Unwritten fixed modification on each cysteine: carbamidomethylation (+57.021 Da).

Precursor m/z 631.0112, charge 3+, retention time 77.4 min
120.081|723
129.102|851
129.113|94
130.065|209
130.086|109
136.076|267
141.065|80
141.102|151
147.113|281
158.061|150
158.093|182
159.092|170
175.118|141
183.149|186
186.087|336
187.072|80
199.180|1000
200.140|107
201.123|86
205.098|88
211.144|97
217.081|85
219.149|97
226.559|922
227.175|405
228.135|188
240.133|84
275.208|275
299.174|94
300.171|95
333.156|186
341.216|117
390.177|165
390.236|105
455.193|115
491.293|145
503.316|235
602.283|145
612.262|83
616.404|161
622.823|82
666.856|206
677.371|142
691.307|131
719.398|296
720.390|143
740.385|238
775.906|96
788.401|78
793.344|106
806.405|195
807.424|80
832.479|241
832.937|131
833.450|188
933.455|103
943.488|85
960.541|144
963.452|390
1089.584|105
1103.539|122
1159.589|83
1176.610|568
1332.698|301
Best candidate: LLNAFGVSEQLSELDKK, 99%
Mods: none; Formula: C84H139N21O28; Calculated monoisotopic mass: 1890.0098 Da; Precursor error: +1.0 ppm; Share of listed intensity explained: 60%; Cleavages seen: 13 of 16; Species: Fervidobacterium pennivorans; Observed mass: 1890.012 Da; Order taken from the database: G6-V7, S12-E13
Matched peaks:
m/z 120.081: immonium F
m/z 129.102: y1-H2O+
m/z 130.086: y1-NH3+
m/z 147.113: y1+
m/z 158.093: internal-NA-CO
m/z 186.087: internal-NA
m/z 199.180: a2+
m/z 200.140: internal-LN-CO
m/z 201.123: internal-LS
m/z 205.098: internal-FG
m/z 217.081: internal-SE
m/z 227.175: b2+
m/z 228.135: internal-LN
m/z 275.208: y2+
m/z 299.174: internal-LNA
m/z 333.156: internal-NAF
m/z 341.216: b3+
m/z 390.177: internal-NAFG
m/z 390.236: y3+
m/z 503.316: y4+
m/z 666.856: y12++
m/z 719.398: y6+
m/z 740.385: y13++
m/z 775.906: y14++
m/z 832.479: y7+
m/z 832.937: y15++
m/z 960.541: y8+
m/z 1089.584: y9+
m/z 1159.589: y10-NH3+
m/z 1176.610: y10+
m/z 1332.698: y12+

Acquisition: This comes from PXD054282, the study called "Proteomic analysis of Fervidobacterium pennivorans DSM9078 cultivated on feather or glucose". Biological source: Fervidobacterium pennivorans DSM 9078. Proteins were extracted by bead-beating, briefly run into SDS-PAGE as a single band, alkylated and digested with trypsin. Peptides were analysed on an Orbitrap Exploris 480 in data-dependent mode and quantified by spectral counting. Conditions of this sample: strain: DSM 9078; genome: CP003260. enzyme=trypsin. Which instrument? Orbitrap Exploris 480.